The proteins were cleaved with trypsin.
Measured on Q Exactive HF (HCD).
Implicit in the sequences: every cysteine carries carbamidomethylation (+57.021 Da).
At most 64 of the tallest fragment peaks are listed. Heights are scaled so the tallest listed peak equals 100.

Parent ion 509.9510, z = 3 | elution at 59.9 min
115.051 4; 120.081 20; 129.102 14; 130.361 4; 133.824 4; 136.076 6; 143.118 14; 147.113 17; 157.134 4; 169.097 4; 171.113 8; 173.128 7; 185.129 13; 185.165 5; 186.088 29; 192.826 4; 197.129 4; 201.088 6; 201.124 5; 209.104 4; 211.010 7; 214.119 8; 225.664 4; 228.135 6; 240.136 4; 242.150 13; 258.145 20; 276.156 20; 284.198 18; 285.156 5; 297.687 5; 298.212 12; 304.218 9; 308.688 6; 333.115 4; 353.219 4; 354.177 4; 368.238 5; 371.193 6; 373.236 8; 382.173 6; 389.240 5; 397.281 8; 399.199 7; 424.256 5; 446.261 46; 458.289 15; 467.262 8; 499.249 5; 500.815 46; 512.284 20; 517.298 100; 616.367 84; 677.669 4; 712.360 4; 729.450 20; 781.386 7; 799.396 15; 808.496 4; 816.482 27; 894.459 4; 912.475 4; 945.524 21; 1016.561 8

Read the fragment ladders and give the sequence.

The precursor's neutral mass is 1526.831 Da, given m/z 509.9510 and charge 3+.

Beginning at water plus a proton (19.018), read the y ions from the C-terminus:
y1 147.113: +128.095 = K
y2 276.156: +129.043 = E
y3 389.240: +113.084 = L/I
y4 446.261: +57.021 = G
y5 517.298: +71.037 = A
y6 616.367: +99.069 = V
y7 729.450: +113.083 = L/I
y8 816.482: +87.032 = S
y9 945.524: +129.042 = E
y10 1016.561: +71.037 = A
MH+ - last y ion: 511.28 = a gap, left open

Reading the b ions from the N-terminus, with a proton (1.007) as the start:
b ion 115.051: +114.044 = a gap consistent with N, or G + G
b ion 214.119: +99.068 = V
b ion 399.199: +185.080 = tentatively A + N, or G + Q, order unknown
b ion 512.284: +113.085 = L/I
b ion 712.360: +200.076 = tentatively A + E, order unknown
b ion 799.396: +87.036 = S
b ion 912.475: +113.079 = L/I

Sequence with mass gaps: [114.044]V[185.080]LAESLVAGLEK. L is written for L/I.

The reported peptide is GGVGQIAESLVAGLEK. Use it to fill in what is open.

- GG: calculated 114.043, observed 114.044
- GQ: calculated 185.080, observed 185.080
Whole peptide: calculated 1526.830 Da, measured 1526.831.

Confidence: firm
Annotation:
- y5, 517.298
- y6, 616.367
- y4, 446.261
- int(GQ), 186.088
- y8, 816.482
- y9, 945.524
- y7, 729.450
- y2, 276.156
- b6, 512.284
- y2-H2O, 258.145
- int(LVA), 284.198
- y1, 147.113
- b9, 799.396
- y1-H2O, 129.102
- int(VA-CO), 143.118
- int(IA), 185.129
- int(QI), 242.150
- y10, 1016.561
- b3, 214.119
- int(VA), 171.113
- b9-H2O, 781.386
- b5, 399.199
- int(SL-CO), 173.128
- int(AE), 201.088
- y6²⁺, 308.688
- int(AGLE), 371.193
- int(VAG), 228.135
- b5-NH3, 382.173
- y3, 389.240
- int(VGQ), 285.156
- int(SL), 201.124
- int(IA-CO), 157.134
- b8, 712.360
- b10-H2O, 894.459
- b2, 115.051
- b10, 912.475